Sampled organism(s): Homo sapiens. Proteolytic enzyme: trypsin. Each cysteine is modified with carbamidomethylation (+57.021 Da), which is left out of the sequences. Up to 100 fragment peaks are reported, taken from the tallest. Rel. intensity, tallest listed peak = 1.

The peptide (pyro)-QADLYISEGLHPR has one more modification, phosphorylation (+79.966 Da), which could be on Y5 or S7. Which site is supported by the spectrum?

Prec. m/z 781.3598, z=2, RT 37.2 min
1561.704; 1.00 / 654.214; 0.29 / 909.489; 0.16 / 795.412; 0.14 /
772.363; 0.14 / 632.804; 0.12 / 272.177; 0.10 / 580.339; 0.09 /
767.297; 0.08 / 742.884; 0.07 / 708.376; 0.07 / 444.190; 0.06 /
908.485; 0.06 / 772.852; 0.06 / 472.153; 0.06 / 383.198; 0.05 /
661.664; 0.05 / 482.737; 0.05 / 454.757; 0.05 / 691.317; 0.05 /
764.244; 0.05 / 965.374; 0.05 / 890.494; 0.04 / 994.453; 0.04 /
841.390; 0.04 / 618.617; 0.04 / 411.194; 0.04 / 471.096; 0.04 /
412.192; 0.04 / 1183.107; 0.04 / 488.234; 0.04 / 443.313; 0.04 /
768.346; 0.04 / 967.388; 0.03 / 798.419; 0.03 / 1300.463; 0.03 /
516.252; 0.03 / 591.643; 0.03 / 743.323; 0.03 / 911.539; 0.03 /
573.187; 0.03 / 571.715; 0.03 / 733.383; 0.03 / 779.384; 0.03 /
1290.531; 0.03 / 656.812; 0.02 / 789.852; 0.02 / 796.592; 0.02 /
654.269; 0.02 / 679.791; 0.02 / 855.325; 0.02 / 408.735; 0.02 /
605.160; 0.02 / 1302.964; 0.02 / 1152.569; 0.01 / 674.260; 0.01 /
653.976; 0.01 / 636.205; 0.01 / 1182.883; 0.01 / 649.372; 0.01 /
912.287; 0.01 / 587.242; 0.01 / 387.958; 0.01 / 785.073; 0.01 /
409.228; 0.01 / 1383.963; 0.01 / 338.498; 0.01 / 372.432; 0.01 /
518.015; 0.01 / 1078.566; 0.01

The modification lies on Y5, hence (pyro)-QADLY(ph)ISEGLHPR. The ions b5 at 654.214, b6 at 767.297 and y7 at 795.412 fit Y5 and not S7.

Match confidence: 99%
Fragment ions: y2 = 272.18, y3 = 409.23, y8(2+) = 454.76, y10(2+) = 632.80, b5-18 = 636.21, b5 = 654.21, y6 = 708.38, b6 = 767.30, precursor-17(2+) = 772.85, y7 = 795.41, y8-18 = 890.49, y8 = 908.49, b8-18 = 965.37, b11 = 1290.53, precursor = 1561.70